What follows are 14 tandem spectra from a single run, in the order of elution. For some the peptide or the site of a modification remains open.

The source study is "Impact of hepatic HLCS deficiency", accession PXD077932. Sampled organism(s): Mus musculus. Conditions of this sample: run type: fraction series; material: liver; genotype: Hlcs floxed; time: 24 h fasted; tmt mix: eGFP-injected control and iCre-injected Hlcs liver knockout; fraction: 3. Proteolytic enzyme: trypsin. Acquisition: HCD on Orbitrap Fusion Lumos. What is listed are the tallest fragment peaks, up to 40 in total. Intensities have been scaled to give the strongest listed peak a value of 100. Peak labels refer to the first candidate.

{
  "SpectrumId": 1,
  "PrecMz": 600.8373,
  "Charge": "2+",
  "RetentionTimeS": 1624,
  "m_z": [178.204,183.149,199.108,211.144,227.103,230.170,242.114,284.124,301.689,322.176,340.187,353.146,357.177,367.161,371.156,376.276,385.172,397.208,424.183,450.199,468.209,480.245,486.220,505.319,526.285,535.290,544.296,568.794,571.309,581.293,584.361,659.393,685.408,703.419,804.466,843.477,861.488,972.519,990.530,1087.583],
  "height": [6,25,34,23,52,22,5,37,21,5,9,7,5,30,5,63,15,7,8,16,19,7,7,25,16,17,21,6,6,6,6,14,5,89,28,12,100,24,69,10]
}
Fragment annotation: 376.276 = y1 +K[TMT6plex], 505.319 = y2 +E, 703.419 = y4 +TP, 804.466 = y5 +T, 861.488 = y6 +G, 990.530 = y7 +E, 1087.583 = y8 +P, 544.296 = y8^2+, 211.144 = b2 +LP, 340.187 = b3 +E, 397.208 = b4 +G, 584.361 = y3-H2O, 685.408 = y4-H2O, 843.477 = y6-H2O, 972.519 = y7-H2O, 535.290 = y8-H2O^2+, 322.176 = b3-H2O, 480.245 = b5-H2O, 581.293 = b6-H2O, 183.149 = a2, 199.108 = internal-TP, 227.103 = internal-PE, 284.124 = internal-PEG, 357.177 = internal-GTTP, 385.172 = internal-PEGT, 486.220 = internal-PEGTT, 230.170 = intact tag
Suggested sequence: LPEGTTPEK[TMT6plex]
Match confidence: 99%
Modified residues: a TMT 6/10/11-plex tag on K9
Theoretical neutral mass: 1199.6601 Da
Bond coverage: 7 of 8
Order taken from the database: T6-P7

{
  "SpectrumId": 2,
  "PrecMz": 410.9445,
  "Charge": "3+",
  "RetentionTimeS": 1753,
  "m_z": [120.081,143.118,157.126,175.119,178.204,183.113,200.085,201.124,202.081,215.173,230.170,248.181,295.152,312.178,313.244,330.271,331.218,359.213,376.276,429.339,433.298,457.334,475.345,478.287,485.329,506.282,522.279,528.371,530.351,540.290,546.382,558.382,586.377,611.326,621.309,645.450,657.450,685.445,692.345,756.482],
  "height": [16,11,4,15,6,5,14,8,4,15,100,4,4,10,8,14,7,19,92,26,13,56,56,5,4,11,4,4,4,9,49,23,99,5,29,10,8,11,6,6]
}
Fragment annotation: 376.276 = y1 +K[TMT6plex], 475.345 = y2 +V, 546.382 = y3 +A, 645.450 = y4 +V, 457.334 = b2 +K[TMT6plex]V, 586.377 = b3 +E, 685.445 = b4 +V, 756.482 = b5 +A, 528.371 = y3-H2O, 330.271 = a1, 429.339 = a2, 558.382 = a3, 657.450 = a4, 230.170 = intact tag
Suggested sequence: K[TMT6plex]VEVAVK[TMT6plex]
Match confidence: 80%

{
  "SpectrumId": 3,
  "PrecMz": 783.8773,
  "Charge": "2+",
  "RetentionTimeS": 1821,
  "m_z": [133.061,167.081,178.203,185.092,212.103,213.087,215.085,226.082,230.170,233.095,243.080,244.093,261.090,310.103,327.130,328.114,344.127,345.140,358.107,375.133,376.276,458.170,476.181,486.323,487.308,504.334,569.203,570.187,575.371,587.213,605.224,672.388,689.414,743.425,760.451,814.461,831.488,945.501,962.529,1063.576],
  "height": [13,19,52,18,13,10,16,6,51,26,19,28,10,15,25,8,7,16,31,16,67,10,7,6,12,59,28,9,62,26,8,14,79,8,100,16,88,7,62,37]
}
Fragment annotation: 376.276 = y1 +K[TMT6plex], 504.334 = y2 +Q, 575.371 = y3 +A, 689.414 = y4 +N, 760.451 = y5 +A, 831.488 = y6 +A, 962.529 = y7 +M, 1063.576 = y8 +T, 261.090 = b2 +EM, 605.224 = b5 +DQT, 486.323 = y2-H2O, 487.308 = y2-NH3, 672.388 = y4-NH3, 743.425 = y5-NH3, 814.461 = y6-NH3, 945.501 = y7-NH3, 243.080 = b2-H2O, 358.107 = b3-H2O, 587.213 = b5-H2O, 233.095 = a2, 244.093 = internal-DQ, 327.130 = internal-DQT-H2O, 345.140 = internal-DQT, 375.133 = internal-MDQ, 476.181 = internal-MDQT, 230.170 = intact tag
Suggested sequence: EMDQTMAANAQK[TMT6plex]
Match confidence: 99%
Modified residues: a TMT 6/10/11-plex tag on K12
Theoretical neutral mass: 1565.7381 Da
Bond coverage: 9 of 11
Order taken from the database: E1-M2, D3-Q4

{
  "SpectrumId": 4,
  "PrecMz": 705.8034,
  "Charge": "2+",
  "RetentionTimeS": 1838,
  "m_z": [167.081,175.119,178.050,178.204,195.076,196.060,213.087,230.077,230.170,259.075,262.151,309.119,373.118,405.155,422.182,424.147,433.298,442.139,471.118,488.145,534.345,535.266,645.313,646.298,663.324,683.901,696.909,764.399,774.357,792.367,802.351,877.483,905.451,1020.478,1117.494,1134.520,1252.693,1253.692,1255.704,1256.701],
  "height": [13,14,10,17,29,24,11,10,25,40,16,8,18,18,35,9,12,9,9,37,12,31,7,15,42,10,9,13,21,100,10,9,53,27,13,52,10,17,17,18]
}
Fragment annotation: 175.119 = y1 +R, 262.151 = y2 +S, 422.182 = y3 +C[Carbamidomethyl], 535.266 = y4 +I, 663.324 = y5 +Q, 792.367 = y6 +E, 905.451 = y7 +I, 1020.478 = y8 +D, 1134.520 = y9 +N, 405.155 = y3-NH3, 645.313 = y5-H2O, 646.298 = y5-NH3, 774.357 = y6-H2O, 1117.494 = y9-NH3, 213.087 = b2-CH4SO, 259.075 = b2-H2O, 373.118 = b3-H2O, 488.145 = b4-H2O, 230.077 = internal-ND
Suggested sequence: EM[Oxidation]NDIEQIC[Carbamidomethyl]SR
Match confidence: 99%
Modified residues: oxidation on M2 and carbamidomethylation on C9
Theoretical neutral mass: 1409.5915 Da
Bond coverage: 9 of 10
Order taken from the database: E1-M2

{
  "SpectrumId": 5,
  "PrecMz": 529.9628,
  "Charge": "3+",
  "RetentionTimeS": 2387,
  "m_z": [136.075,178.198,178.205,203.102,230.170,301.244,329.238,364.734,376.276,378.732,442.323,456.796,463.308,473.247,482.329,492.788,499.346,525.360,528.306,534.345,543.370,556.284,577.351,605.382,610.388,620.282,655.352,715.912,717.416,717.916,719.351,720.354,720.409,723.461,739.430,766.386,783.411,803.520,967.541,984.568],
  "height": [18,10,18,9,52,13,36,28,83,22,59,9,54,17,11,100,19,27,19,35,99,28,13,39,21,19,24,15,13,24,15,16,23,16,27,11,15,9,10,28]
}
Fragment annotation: 203.102 = y2 +PS, 473.247 = y4 +NR, 620.282 = y5 +M[Oxidation], 719.351 = y6 +V, 329.238 = b1 +[TMT6plex]-V, 442.323 = b2 +L, 543.370 = b3 +T, 556.284 = y5-CH4SO, 655.352 = y6-CH4SO, 783.411 = y7-CH4SO, 525.360 = b3-H2O, 723.461 = b5-H2O, 301.244 = a1, 230.170 = intact tag
Suggested sequence: [TMT6plex]-VLTPTQVM[Oxidation]NRPS
Match confidence: 99%
Modified residues: a TMT 6/10/11-plex tag on the N-terminus and oxidation on M8
Theoretical neutral mass: 1586.8653 Da
Bond coverage: 7 of 11
Order taken from the database: P4-Q6, N9-R10, P11-S12

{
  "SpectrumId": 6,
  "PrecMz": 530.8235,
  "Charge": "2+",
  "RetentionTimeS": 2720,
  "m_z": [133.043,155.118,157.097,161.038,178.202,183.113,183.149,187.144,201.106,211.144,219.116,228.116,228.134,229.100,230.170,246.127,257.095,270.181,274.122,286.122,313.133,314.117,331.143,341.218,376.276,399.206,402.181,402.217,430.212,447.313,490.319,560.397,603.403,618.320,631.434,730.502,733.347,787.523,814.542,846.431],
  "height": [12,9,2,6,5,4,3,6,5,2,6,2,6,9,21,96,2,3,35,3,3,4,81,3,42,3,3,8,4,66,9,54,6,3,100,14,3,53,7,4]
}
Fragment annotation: 376.276 = y1 +K[TMT6plex], 447.313 = y2 +A, 560.397 = y3 +L, 631.434 = y4 +A, 730.502 = y5 +V, 787.523 = y6 +G, 274.122 = b2 +C[Carbamidomethyl]L, 331.143 = b3 +G, 430.212 = b4 +V, 313.133 = b3-H2O, 133.043 = a1, 246.127 = a2, 402.217 = a4, 157.097 = internal-GV, 228.134 = internal-GVA, 270.181 = internal-LGV, 341.218 = internal-LGVA, 230.170 = intact tag
Suggested sequence: C[Carbamidomethyl]LGVALAK[TMT6plex]
Match confidence: 99%
Modified residues: carbamidomethylation on C1 and a TMT 6/10/11-plex tag on K8
Theoretical neutral mass: 1059.6313 Da
Bond coverage: 6 of 7
Order taken from the database: C1-L2

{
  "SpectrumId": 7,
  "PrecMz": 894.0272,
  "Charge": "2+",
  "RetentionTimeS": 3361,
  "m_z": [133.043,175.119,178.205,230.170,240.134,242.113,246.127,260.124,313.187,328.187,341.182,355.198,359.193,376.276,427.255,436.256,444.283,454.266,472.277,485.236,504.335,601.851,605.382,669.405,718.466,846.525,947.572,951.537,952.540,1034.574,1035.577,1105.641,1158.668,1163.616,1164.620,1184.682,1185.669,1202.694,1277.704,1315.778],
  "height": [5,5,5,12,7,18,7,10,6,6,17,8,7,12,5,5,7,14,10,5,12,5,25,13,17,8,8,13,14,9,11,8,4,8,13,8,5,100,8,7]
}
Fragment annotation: 376.276 = y1 +K[TMT6plex], 504.335 = y2 +Q, 605.382 = y3 +T, 718.466 = y4 +L, 846.525 = y5 +Q, 947.572 = y6 +T, 1105.641 = y8 +GT, 1202.694 = y9 +P, 601.851 = y9^2+, 1315.778 = y10 +I, 260.124 = b3 +TGT, 359.193 = b4 +V, 472.277 = b5 +L, 1184.682 = y9-H2O, 1185.669 = y9-NH3, 242.113 = b3-H2O, 341.182 = b4-H2O, 454.266 = b5-H2O, 444.283 = a5, 485.236 = internal-PGTTQ, 230.170 = intact tag
Suggested sequence: TGTVLIPGTTQLTQK[TMT6plex]
Match confidence: 99%
Modified residues: a TMT 6/10/11-plex tag on K15
Theoretical neutral mass: 1786.0403 Da
Bond coverage: 11 of 14
Order taken from the database: T1-T3, G8-T9

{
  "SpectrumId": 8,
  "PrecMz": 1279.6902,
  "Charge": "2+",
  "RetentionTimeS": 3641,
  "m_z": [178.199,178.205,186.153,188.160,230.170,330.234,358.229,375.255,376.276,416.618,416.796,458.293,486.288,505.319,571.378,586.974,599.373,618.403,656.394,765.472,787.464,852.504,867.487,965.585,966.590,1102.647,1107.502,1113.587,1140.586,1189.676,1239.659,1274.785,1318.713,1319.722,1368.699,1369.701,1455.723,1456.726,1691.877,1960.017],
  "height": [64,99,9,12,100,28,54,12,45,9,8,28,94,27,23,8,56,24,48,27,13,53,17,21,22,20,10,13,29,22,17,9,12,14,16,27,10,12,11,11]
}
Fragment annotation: 376.276 = y1 +K[TMT6plex], 505.319 = y2 +E, 618.403 = y3 +L, 765.472 = y4 +F, 852.504 = y5 +S, 965.585 = y6 +L, 1102.647 = y7 +H, 1189.676 = y8 +S, 1318.713 = y9 +E, 358.229 = b1 +[TMT6plex]-Q, 486.288 = b2 +Q, 599.373 = b3 +L, 656.394 = b4 +G, 867.487 = b6 +PN, 1140.586 = b9 +SGE, 1239.659 = b10 +V, 1368.699 = b11 +E, 1455.723 = b12 +S, 330.234 = a1, 458.293 = a2, 571.378 = a3, 230.170 = intact tag, 966.590 = y6 isotope, 1319.722 = y9 isotope, 1369.701 = b11 isotope, 1456.726 = b12 isotope
Suggested sequence: [TMT6plex]-QQLGPNSGEVESHLSFLEK[TMT6plex] selected as M+1
Match confidence: 99%
Modified residues: a TMT 6/10/11-plex tag on the N-terminus and a TMT 6/10/11-plex tag on K19
Theoretical neutral mass: 2556.3590 Da
Bond coverage: 15 of 18
Order taken from the database: P5-N6, S7-E9

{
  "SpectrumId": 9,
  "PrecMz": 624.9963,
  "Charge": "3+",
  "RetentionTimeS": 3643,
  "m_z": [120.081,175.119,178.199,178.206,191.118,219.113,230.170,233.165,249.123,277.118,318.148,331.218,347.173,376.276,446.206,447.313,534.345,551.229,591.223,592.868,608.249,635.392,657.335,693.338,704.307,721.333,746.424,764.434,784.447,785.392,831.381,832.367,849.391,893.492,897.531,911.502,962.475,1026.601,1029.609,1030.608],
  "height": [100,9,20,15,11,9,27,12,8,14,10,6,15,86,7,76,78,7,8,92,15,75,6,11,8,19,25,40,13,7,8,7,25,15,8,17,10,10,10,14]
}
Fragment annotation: 376.276 = y1 +K[TMT6plex], 447.313 = y2 +A, 534.345 = y3 +S, 635.392 = y4 +T, 764.434 = y5 +E, 911.502 = y6 +F, 219.113 = b2 +FA, 551.229 = b5 +GQM[Oxidation], 608.249 = b6 +G, 721.333 = b7 +I, 849.391 = b8 +Q, 962.475 = b9 +L, 746.424 = y5-H2O, 893.492 = y6-H2O, 591.223 = b6-NH3, 657.335 = b7-CH4SO, 704.307 = b7-NH3, 785.392 = b8-CH4SO, 831.381 = b8-H2O, 832.367 = b8-NH3, 191.118 = a2, 693.338 = a7, 249.123 = internal-FE-CO, 277.118 = internal-FE, 318.148 = internal-M[Oxidation]GI, 446.206 = internal-QM[Oxidation]GI, 120.081 = immonium F, 230.170 = intact tag
Suggested sequence: FAGQM[Oxidation]GIQLFETSAK[TMT6plex]
Match confidence: 99%
Modified residues: oxidation on M5 and a TMT 6/10/11-plex tag on K15
Theoretical neutral mass: 1871.9654 Da
Bond coverage: 11 of 14
Order taken from the database: F1-A2, G3-M5

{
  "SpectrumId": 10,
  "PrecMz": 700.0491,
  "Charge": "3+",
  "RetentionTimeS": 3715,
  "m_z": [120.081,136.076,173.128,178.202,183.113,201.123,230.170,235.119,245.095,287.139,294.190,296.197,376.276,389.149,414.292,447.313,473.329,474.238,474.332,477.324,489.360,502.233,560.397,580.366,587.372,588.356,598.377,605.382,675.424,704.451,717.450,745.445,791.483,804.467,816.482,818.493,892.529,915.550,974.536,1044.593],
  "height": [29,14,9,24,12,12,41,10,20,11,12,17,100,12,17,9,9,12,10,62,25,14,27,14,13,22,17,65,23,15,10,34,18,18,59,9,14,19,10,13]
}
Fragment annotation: 376.276 = y1 +K[TMT6plex], 477.324 = y2 +T, 605.382 = y3 +Q, 704.451 = y4 +V, 791.483 = y5 +S, 892.529 = y6 +T, 201.123 = b2 +VT, 587.372 = y3-H2O, 294.190 = y3-H2O^2+, 183.113 = b2-H2O, 296.197 = b3-H2O, 173.128 = a2, 245.095 = internal-PM[Oxidation], 389.149 = internal-PM[Oxidation]SG, 502.233 = internal-PM[Oxidation]SGI, 136.076 = immonium Y, 230.170 = intact tag
Suggested sequence: VTLYDPM[Oxidation]SGILTSVQTK[TMT6plex]
Match confidence: 95%
Modified residues: oxidation on M7 and a TMT 6/10/11-plex tag on K17
Theoretical neutral mass: 2097.1230 Da
Bond coverage: 7 of 16
Order taken from the database: V1-T2, L3-L11

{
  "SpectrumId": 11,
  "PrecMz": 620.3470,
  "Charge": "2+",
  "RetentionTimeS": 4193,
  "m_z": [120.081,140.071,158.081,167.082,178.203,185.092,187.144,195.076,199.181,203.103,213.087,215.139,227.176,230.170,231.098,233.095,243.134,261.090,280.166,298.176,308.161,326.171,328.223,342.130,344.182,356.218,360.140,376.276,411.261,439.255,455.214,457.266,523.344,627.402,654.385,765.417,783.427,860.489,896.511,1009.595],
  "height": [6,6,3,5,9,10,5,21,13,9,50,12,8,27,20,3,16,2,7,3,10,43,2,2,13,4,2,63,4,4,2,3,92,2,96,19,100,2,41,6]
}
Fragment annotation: 376.276 = y1 +K[TMT6plex], 523.344 = y2 +F, 654.385 = y3 +M, 783.427 = y4 +E, 896.511 = y5 +L, 1009.595 = y6 +L, 231.098 = b2 +ET, 344.182 = b3 +L, 457.266 = b4 +L, 765.417 = y4-H2O, 213.087 = b2-H2O, 326.171 = b3-H2O, 439.255 = b4-H2O, 203.103 = a2, 187.144 = internal-TL-CO, 199.181 = internal-LL-CO, 215.139 = internal-TL, 227.176 = internal-LL, 233.095 = internal-EM-CO, 243.134 = internal-LE, 261.090 = internal-EM, 328.223 = internal-TLL, 356.218 = internal-LLE, 120.081 = immonium F, 230.170 = intact tag
Suggested sequence: ETLLEMFK[TMT6plex]
Match confidence: 99%
Modified residues: a TMT 6/10/11-plex tag on K8
Theoretical neutral mass: 1238.6784 Da
Bond coverage: 6 of 7
Order taken from the database: E1-T2

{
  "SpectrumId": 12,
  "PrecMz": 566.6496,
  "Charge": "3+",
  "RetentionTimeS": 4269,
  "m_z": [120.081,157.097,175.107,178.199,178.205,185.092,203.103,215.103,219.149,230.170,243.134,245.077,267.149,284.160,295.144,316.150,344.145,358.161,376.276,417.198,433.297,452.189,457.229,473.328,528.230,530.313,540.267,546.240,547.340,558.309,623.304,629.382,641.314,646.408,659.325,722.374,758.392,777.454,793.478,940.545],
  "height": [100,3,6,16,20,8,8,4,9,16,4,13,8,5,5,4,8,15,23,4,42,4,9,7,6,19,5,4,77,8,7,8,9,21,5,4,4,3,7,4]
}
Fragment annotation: 376.276 = y1 +K[TMT6plex], 433.297 = y2 +G, 547.340 = y3 +N, 646.408 = y4 +V, 793.478 = y5 +F, 940.545 = y6 +F, 203.103 = b2 +TT, 417.198 = b4 +VD, 546.240 = b5 +E, 659.325 = b6 +L, 758.392 = b7 +V, 530.313 = y3-NH3, 629.382 = y4-NH3, 185.092 = b2-H2O, 284.160 = b3-H2O, 528.230 = b5-H2O, 641.314 = b6-H2O, 175.107 = a2, 215.103 = internal-VD, 243.134 = internal-EL, 245.077 = internal-DE, 267.149 = internal-FF-CO, 295.144 = internal-FF, 316.150 = internal-TVD, 344.145 = internal-VDE, 358.161 = internal-DEL, 457.229 = internal-VDEL, 120.081 = immonium F, 230.170 = intact tag
Suggested sequence: TTVDELVFFVNGK[TMT6plex]
Match confidence: 99%
Modified residues: a TMT 6/10/11-plex tag on K13
Theoretical neutral mass: 1696.9239 Da
Bond coverage: 10 of 12
Order taken from the database: V3-D4

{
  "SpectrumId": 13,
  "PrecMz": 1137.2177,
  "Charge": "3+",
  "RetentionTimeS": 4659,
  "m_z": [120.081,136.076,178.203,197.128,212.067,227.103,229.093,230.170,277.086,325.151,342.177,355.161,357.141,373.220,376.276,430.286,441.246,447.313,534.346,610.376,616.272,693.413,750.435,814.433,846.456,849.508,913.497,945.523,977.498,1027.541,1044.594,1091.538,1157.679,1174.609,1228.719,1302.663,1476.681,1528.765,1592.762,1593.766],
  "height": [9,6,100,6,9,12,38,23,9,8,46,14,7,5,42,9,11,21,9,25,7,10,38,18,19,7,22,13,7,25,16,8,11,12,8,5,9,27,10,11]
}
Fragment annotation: 373.220 = y3 +TPR, 1476.681 = y12, 430.286 = b2 +[TMT6plex]-TV, 846.456 = b6, 945.523 = b7 +V, 1044.594 = b8 +V, 1157.679 = b9 +L, 1228.719 = b10 +A, 120.081 = immonium F, 230.170 = intact tag
Suggested sequence: [TMT6plex]-TVPFGDVVLATQ[Deamidated]DTC[Carbamidomethyl]VGSEIC[Carbamidomethyl]EELWTPR
Match confidence: 70%
Not ruled out: [TMT6plex]-TVPFGDVVLATQDTC[Carbamidomethyl]VGSEIC[Carbamidomethyl]EELWTPR selected as M+1, 20%
The extra dalton could be deamidation or an isotope peak.

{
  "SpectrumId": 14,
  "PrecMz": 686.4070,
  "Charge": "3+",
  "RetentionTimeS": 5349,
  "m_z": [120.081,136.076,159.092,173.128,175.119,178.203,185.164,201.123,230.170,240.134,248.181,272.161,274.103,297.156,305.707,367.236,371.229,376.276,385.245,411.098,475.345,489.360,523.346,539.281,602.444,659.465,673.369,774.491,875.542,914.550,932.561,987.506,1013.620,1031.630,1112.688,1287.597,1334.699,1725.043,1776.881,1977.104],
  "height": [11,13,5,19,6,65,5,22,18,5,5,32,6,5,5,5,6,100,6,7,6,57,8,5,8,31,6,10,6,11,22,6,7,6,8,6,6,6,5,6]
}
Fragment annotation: 376.276 = y1 +K[TMT6plex], 489.360 = y2 +I, 602.444 = y3 +L, 659.465 = y4 +G, 774.491 = y5 +D, 875.542 = y6 +T, 932.561 = y7 +G, 1031.630 = y8 +V, 201.123 = b2 +SL, 272.161 = b3 +A, 371.229 = b4 +V, 914.550 = y7-H2O, 1013.620 = y8-H2O, 1112.688 = y9-H2O, 173.128 = a2, 274.103 = internal-GTD, 385.245 = internal-SVVV, 230.170 = intact tag
Suggested sequence: SLAVLEGASVVVGTDGLIK[TMT6plex]
Match confidence: 99%
Modified residues: a TMT 6/10/11-plex tag on K19
Theoretical neutral mass: 2056.1983 Da
Bond coverage: 11 of 18
Order taken from the database: S1-L2, L5-V11